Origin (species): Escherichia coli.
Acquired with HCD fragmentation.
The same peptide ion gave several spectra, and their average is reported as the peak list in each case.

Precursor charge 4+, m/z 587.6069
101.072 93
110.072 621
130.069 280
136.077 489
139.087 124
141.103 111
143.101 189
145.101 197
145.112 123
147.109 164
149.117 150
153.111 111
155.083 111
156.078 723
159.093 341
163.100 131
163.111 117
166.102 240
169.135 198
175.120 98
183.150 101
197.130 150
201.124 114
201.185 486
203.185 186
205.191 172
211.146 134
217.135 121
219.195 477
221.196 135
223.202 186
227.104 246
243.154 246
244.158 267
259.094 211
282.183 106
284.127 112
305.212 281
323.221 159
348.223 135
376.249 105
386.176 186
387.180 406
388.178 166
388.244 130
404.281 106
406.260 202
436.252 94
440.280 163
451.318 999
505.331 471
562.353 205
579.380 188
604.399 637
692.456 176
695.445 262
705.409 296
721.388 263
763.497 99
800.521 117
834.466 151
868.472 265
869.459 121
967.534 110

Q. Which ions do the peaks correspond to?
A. [(451.32, "y(1)"), (604.40, "b(3)"), (505.33, "b(2)"), (305.21, "tag ion"), (562.35, "y(2)-17"), (406.26, "b(1)"), (579.38, "y(2)"), (692.46, "y(3)"), (800.52, "b(5)"), (284.13, "int GPE"), (763.50, "y(4)"), (101.07, "imm. Q")]

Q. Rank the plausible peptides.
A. (itraq8)-TVVPVSTLSGPELALQK(itraq8) - 99%

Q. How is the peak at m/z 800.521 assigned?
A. The peak at m/z 800.521 belongs to b(5), i.e. the first 5 residues (TVVPV), charge 1+.

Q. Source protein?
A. Chorismate pyruvate-lyase (ubiC, P26602), residues 93 to 109.